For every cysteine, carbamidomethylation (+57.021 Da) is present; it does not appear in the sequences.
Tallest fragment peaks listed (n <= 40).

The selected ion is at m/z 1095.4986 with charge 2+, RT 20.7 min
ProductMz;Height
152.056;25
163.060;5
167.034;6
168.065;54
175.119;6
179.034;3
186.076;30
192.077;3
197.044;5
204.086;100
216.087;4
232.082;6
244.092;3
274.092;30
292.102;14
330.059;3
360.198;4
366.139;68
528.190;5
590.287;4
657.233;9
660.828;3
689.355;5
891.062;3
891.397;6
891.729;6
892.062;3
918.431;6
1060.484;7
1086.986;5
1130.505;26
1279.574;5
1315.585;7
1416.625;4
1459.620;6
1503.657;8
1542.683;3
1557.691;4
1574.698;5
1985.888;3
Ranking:
  LTNESAASTGQPDNDVTEGQR | near certain, 99%
Modifications: none
Monoisotopic mass: 2188.9832 Da
Error: -0.3 ppm
Matched peaks: 175.119 is y_1; 360.198 is y_3; 590.287 is y_5; 689.355 is y_6; 918.431 is y_8; 1060.484 is b_11; 1086.986 is parent-NH3++; 1130.505 is y_10; 1315.585 is y_12; 1416.625 is y_13; 1503.657 is y_14; 1574.698 is y_15

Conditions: Proteolytic enzyme: trypsin. The experiment used HCD for fragmentation.